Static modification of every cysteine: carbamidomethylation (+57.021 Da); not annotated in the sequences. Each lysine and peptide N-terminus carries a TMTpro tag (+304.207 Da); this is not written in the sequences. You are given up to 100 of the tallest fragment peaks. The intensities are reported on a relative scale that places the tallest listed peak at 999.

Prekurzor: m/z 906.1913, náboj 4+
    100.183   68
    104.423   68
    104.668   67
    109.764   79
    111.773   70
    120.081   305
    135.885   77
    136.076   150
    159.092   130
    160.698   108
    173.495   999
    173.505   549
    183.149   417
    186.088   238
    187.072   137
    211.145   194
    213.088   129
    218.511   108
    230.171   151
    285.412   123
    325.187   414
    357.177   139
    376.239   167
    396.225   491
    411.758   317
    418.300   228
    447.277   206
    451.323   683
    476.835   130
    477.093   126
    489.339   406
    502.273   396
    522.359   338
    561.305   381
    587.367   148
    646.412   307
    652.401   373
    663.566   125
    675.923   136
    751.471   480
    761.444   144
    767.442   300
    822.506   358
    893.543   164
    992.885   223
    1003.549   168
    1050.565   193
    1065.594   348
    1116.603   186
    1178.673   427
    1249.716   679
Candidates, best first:
1) LDLN(+0.98)GNALGEEGCEQLQEVMDSFNMAK, probability 0.85
Molecular formula: C140[13C]14H247N35[15N]4O54S3
Calculated mass: 3620.7294 Da
Matched intensity: 19%
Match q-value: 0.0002
Source protein: Ran GTPase-activating protein 1 (Rangap1, P46061)
Residues: 326-352
Protein's organism: Mus musculus
Neutral mass: 3620.736 Da
Matched peaks: 451.323 (y1 +K) | 522.359 (y2 +A) | 767.442 (y4 +NM) | 418.300 (b1 +L) | 646.412 (b3 +DL) | 761.444 (b4 +N(+0.98)) | 1003.549 (b7 +GNA) | 120.081 (Imm-F)

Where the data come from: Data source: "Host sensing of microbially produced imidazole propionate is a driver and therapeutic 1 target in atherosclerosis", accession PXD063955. Organism of origin: Mus musculus. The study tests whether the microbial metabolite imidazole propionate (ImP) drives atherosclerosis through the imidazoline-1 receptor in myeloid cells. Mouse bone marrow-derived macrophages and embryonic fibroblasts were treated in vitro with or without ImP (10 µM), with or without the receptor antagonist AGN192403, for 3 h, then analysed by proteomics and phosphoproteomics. Cells lysed in 2% SDS/TCEP buffer with protease and phosphatase inhibitors, boiled, clarified; protein digested and analysed by LC-MS/MS on an Orbitrap Fusion, likely isobaric-labelled multiplexes with peptide fractions. The sample was digested using trypsin. Spectra were acquired by HCD fragmentation; the instrument was Orbitrap Fusion.